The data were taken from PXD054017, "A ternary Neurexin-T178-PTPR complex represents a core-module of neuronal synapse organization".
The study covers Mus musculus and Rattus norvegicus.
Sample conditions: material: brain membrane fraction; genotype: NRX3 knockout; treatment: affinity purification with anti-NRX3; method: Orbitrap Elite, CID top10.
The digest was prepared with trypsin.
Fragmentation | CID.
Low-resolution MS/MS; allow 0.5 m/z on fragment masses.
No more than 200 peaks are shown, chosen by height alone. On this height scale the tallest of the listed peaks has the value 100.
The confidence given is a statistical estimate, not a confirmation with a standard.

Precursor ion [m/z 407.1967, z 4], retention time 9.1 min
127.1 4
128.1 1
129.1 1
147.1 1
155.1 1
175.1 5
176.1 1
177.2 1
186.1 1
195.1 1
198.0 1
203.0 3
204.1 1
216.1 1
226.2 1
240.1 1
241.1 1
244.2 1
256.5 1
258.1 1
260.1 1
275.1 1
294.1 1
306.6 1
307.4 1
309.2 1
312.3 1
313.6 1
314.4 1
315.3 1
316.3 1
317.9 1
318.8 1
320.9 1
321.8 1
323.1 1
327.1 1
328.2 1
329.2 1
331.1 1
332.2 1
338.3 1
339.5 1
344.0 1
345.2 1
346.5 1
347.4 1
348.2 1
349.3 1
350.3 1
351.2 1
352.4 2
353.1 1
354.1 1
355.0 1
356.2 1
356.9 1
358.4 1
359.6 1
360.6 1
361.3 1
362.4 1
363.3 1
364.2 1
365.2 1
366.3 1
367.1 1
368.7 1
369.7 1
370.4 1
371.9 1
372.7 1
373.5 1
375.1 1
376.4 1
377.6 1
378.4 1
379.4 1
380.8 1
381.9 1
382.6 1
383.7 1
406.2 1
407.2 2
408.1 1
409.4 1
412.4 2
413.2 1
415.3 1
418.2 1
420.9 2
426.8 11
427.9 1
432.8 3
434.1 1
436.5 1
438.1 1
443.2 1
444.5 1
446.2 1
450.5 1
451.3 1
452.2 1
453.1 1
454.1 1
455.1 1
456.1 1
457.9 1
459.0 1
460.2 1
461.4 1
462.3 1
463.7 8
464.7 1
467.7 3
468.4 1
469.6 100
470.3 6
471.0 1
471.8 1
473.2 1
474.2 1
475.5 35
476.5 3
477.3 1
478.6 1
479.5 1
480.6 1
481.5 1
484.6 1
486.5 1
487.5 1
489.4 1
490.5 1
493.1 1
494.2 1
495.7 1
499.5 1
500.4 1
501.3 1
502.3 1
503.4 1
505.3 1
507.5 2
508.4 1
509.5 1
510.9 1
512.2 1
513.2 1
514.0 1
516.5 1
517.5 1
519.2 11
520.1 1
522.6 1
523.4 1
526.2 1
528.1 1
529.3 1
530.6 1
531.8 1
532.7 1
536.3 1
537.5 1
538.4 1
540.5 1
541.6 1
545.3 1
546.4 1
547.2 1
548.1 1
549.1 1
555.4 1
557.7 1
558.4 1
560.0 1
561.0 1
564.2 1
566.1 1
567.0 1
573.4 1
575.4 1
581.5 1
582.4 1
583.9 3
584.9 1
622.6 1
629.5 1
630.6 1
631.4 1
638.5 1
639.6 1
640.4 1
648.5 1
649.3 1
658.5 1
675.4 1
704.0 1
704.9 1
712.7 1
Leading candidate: AMQESQQGHKGEAPK
Confidence in the match: 99%
Chemical formula: C66H108N22O24S
Precursor mass error: -3.1 ppm
Share of listed intensity explained: 66%
Cleavages seen: 4 of 14
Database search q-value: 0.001
Residues whose order the peaks leave open: A1-M2, S5-Q7, G8-K15
Annotated peaks:
| m/z | ion |
|---|---|
| 175.1 | a2 |
| 203.0 | b2 |
| 412.4 | y8++ |
| 426.8 | y12-H2O+++ |
| 432.8 | y12+++ |
| 469.6 | y13-H2O+++ or y13-NH3+++ |
| 475.5 | y13+++ |
| 519.2 | y14+++ or a5 |
| 583.9 | y11++ |